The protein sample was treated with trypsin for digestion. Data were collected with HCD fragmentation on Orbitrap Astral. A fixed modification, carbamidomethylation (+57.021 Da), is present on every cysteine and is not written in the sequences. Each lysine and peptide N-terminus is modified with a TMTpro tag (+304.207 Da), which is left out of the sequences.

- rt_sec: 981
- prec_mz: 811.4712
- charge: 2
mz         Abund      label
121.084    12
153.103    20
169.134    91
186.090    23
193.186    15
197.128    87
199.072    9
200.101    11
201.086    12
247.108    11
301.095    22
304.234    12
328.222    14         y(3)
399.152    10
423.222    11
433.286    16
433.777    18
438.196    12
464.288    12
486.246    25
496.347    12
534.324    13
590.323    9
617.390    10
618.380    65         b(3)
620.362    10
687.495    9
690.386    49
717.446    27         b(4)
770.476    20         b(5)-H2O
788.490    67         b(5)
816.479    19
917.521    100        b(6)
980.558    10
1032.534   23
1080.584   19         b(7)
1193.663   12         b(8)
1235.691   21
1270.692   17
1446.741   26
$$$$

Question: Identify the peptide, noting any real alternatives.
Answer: ALEVAEYLTPVL
Conf.: 99%

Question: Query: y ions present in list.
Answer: y3.

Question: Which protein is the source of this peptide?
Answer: Ubiquitin-like-conjugating enzyme ATG3 (ATG3, Q9NT62), residues 12 to 23.